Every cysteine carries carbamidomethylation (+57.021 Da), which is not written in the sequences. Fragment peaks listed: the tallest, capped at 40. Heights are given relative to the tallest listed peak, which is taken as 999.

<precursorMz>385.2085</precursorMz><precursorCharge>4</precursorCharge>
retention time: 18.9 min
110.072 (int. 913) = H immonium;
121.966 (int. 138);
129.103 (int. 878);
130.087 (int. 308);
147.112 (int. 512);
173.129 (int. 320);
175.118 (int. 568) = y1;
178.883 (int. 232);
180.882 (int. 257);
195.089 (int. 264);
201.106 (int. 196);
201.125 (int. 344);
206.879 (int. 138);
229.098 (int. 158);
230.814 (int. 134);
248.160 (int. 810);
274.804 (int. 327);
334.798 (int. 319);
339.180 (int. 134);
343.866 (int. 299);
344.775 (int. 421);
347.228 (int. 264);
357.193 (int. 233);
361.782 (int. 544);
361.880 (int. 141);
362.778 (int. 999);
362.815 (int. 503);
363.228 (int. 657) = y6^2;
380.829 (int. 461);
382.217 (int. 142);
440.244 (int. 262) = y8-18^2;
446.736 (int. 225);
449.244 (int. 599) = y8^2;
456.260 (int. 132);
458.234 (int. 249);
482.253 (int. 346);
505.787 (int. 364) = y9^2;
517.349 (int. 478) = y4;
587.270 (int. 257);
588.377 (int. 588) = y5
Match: LGNQDLGDHATLKR
ID confidence: 90%
Modifications: none | Formula: C64H108N22O22 | Theoretical neutral mass: 1536.8009 Da | Bonds covered: 6 of 13 | Observed mass: 1536.805 Da

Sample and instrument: Organism of origin: Rattus norvegicus. Sample details: treatment: vehicle (DMSO); dose: 0 µM (1% DMSO); time: 24 h. The digest was prepared with trypsin. Instrument for these spectra: Q Exactive.